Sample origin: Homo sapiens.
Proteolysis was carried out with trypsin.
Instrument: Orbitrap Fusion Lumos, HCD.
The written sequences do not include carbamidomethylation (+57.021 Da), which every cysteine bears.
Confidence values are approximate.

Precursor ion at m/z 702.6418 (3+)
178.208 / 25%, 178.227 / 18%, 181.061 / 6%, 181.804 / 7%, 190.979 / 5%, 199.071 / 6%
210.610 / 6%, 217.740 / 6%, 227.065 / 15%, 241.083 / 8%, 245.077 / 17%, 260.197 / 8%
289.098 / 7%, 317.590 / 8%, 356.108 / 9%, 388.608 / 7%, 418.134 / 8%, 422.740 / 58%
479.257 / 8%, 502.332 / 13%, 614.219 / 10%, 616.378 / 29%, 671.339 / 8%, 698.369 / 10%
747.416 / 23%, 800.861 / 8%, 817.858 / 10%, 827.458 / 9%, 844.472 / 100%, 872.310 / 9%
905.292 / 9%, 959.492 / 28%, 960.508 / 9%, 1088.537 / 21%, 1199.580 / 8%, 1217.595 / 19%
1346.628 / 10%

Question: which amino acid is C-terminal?
Lysine (K).

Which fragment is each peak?
* 844.472 = y_6
* 422.740 = y_6^2+
* 616.378 = y_4
* 959.492 = y_7
* 747.416 = y_5
* 1088.537 = y_8
* 1217.595 = y_9
* 245.077 = b_2
* 227.065 = b_2-H2O
* 502.332 = y_3
* 817.858 = y_12^2+
* 1346.628 = y_10
* 614.219 = b_5-H2O
* 698.369 = internal-PMNK(+114.04)L
* 872.310 = b_7-NH3
* 1199.580 = y_9-H2O
* 260.197 = y_2
* 289.098 = internal-CQ

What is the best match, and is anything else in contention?
EDLNCQEEEDPMNK(+114.04)LK, almost certain

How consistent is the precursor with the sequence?
Calc. m/z 702.6420, error -0.3 ppm.